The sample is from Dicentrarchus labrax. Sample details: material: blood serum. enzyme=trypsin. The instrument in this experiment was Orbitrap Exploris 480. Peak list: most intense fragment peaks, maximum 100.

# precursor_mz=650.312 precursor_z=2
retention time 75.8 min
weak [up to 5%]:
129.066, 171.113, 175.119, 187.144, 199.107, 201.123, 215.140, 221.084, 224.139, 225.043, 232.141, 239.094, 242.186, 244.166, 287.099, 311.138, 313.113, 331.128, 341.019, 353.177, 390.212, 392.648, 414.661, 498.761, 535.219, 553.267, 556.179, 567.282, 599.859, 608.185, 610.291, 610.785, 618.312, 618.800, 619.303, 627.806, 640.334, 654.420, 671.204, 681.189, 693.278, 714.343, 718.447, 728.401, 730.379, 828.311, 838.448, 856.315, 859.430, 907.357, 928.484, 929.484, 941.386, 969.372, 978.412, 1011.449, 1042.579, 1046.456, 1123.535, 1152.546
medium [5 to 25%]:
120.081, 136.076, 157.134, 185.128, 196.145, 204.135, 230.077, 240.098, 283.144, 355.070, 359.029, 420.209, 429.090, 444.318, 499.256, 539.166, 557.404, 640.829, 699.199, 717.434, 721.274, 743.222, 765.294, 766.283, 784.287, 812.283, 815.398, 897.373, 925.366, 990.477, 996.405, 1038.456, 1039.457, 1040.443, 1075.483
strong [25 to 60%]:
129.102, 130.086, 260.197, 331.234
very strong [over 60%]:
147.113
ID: DNTIDC(+57.02)IIAIK with an aluminium ion in place of three protons (+23.958 Da) (unlocalised) (very likely)
Annotated peaks: 129.102: y1-H2O, 130.086: y1-NH3, 147.113: y1, 230.077: b2, 242.186: y2-H2O, 260.197: y2, 313.113: b3-H2O, 331.128: b3, 331.234: y3, 444.318: y4, 557.404: y5, 717.434: y6, 743.222: b6, 828.311: a7, 856.315: b7